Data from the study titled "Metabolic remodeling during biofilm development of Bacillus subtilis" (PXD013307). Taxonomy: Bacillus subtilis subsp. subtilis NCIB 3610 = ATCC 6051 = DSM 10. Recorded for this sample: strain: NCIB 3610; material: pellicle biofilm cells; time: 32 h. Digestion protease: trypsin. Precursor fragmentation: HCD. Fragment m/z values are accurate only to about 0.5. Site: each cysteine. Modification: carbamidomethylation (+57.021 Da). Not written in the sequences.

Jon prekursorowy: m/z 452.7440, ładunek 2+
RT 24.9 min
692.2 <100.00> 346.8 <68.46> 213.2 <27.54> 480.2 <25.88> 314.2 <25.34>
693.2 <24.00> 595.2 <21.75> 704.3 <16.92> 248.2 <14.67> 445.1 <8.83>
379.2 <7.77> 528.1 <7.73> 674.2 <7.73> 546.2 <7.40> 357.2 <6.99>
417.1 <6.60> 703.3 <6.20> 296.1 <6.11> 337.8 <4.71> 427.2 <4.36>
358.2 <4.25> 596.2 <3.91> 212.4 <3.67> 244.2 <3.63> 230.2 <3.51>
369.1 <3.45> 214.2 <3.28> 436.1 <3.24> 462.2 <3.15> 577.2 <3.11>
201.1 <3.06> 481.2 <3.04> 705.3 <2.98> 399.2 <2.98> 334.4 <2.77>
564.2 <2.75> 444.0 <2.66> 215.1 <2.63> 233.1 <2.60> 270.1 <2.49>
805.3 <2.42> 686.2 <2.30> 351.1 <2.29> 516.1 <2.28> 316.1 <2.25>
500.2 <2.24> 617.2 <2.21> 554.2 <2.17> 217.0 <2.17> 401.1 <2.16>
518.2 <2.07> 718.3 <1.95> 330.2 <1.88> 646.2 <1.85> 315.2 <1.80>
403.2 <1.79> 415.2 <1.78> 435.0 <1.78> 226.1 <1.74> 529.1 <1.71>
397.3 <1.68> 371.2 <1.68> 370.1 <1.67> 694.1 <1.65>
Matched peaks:
y2 +TK: 248.2
y3 +M: 379.2
y4 +T: 480.2
y5 +D: 595.2
y6 +P: 692.2
y6 2+: 346.8
y7 +L: 805.3
b2 +VL: 213.2
y2-H2O: 230.2
y4-H2O: 462.2
y5-H2O: 577.2
y6-H2O: 674.2
y4 M+1: 481.2
y5 M+1: 596.2
y6 M+1: 693.2
Proposed sequence: VLPDTMTK (near certain)
Formula: C39H69N9O13S
Intensity explained: 62%
Bond coverage: 6 of 7
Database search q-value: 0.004
Protein match: Dihydrolipoyl dehydrogenase (bfmBC, P54533)
Species: Bacillus subtilis
Observed mass: 903.473 Da
Residues whose order the peaks leave open: T7-K8